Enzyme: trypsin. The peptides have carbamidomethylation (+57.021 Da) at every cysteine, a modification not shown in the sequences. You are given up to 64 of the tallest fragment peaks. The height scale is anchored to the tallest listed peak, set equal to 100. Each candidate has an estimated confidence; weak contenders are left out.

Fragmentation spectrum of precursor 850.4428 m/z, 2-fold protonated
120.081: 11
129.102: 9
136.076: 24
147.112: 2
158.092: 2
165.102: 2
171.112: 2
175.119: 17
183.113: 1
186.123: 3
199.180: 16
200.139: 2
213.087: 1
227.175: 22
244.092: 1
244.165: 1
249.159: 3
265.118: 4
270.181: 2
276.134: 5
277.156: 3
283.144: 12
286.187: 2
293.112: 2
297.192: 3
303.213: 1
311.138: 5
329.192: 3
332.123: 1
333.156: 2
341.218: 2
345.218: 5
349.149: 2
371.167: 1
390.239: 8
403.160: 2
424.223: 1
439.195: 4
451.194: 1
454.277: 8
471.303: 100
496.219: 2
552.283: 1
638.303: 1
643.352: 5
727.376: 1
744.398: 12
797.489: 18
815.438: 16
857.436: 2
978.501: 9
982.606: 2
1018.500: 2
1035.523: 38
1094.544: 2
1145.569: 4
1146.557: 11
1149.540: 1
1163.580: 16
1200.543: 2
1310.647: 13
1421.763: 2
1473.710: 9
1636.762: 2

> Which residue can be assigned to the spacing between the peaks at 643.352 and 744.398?
The observed gap, 101.046, agrees with the residue mass of threonine (T), 101.048.

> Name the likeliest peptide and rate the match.
  LLYFQGYATGDPAKR | firm

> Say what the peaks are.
{"y_4": 471.303, "y_10": 1035.523, "imm Y": 136.076, "b_2": 227.175, "y_1": 175.119, "y_8": 815.438, "a_2": 199.180, "y_11": 1163.580, "y_12": 1310.647, "internal YF-CO": 283.144, "y_7": 744.398, "y_11-NH3": 1146.557, "imm F": 120.081, "y_13": 1473.710, "y_9": 978.501, "b_3": 390.239, "y_4-NH3": 454.277, "y_6": 643.352, "internal FQ": 276.134, "internal YF": 311.138, "y_11-H2O": 1145.569, "internal YFQ": 439.195, "internal LY": 277.156, "internal LY-CO": 249.159, "internal PAK": 297.192, "y_10-NH3": 1018.500, "internal FQG": 333.156, "internal QGY": 349.149, "y_2-NH3": 286.187, "internal YFQG": 496.219, "internal AK": 200.139, "y_1-NH3": 158.092, "y_7-NH3": 727.376, "internal DP": 213.087, "internal LYF": 424.223, "y_2": 303.213, "internal LYFQ": 552.283}

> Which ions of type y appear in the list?
y1, y2, y4, y6, y7, y8, y9, y10, y11, y12 and y13.